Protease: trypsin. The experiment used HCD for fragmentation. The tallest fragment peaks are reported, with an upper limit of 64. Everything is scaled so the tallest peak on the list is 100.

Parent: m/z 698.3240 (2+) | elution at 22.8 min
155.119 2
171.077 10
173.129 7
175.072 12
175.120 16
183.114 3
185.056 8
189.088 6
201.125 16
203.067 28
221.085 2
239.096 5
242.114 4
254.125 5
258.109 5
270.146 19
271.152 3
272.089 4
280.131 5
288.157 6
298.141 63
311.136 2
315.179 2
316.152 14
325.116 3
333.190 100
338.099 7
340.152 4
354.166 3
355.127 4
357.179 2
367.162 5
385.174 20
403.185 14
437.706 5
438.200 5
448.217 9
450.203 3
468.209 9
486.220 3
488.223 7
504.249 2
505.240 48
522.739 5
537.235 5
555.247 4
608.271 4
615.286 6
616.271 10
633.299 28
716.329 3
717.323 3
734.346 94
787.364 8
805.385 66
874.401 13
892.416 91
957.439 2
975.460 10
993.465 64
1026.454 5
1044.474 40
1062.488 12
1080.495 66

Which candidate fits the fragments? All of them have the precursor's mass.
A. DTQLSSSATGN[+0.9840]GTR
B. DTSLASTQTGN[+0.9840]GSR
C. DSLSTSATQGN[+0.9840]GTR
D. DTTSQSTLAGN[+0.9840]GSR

C fits best.

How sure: firm, 99%
What each peak is: {"y1": 175.120, "y3": 333.190, "y4": 448.217, "y5": 505.240, "y6": 633.299, "y7": 734.346, "y8": 805.385, "y9": 892.416, "y10": 993.465, "y11": 1080.495, "b2": 203.067, "b3": 316.152, "b4": 403.185, "y3-18": 315.179, "y6-18": 615.286, "y6-17": 616.271, "y7-18": 716.329, "y7-17": 717.323, "y9-18": 874.401, "y9-18^2": 437.706, "y9-17^2": 438.200, "y10-18": 975.460, "y11-18": 1062.488, "b2-18": 185.056, "b3-18": 298.141, "b4-18": 385.174, "b5-18": 486.220, "a2": 175.072, "a3": 288.157, "ST-18 internal": 171.077, "SL-28 internal": 173.129, "SL-18 internal": 183.114, "ST internal": 189.088, "SL internal": 201.125}